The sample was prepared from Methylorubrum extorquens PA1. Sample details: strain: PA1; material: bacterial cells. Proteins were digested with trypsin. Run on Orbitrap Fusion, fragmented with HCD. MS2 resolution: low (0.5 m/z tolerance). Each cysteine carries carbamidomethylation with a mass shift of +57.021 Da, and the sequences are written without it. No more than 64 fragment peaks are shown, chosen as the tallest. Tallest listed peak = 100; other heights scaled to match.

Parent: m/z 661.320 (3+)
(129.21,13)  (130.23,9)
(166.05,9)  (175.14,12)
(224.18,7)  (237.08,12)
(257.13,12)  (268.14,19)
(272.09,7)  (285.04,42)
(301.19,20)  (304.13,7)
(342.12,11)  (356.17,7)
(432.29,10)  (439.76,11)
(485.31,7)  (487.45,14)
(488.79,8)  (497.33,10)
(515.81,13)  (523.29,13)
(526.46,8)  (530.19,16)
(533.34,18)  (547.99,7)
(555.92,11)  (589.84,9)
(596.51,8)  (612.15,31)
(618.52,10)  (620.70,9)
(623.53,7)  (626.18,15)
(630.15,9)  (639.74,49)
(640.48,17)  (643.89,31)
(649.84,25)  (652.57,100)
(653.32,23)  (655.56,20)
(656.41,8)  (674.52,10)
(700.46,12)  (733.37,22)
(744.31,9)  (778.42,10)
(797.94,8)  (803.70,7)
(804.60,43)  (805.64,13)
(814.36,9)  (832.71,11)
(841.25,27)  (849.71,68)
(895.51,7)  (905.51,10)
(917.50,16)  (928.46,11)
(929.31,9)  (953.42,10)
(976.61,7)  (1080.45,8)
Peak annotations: 175.14 [y1] | 487.45 [y4] | 733.37 [y6] | 804.60 [y7] | 917.50 [y8] | 547.99 [y15³⁺] | 849.71 [y16²⁺] | 285.04 [b2] | 342.12 [b3] | 814.36 [b8] | 928.46 [b9] | 533.34 [b10²⁺] | 356.17 [b10³⁺] | 589.84 [b11²⁺] | 895.51 [b17-H2O²⁺] | 257.13 [a2] | 655.56 [prec-H2O³⁺] | 805.64 [y7 13C]
Ranked matches: {"FHGGGTAWNHIAMDQAIR": "high"}
Molecular formula: C87H128N28O24S | Calculated mass: 1980.9377 Da | Matched intensity: 33% | Cleavages seen: 9 of 17 | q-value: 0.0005 | Neutral mass: 1980.938 Da | Order taken from the database: F1-H2, G4-W8, M13-D14, Q15-I17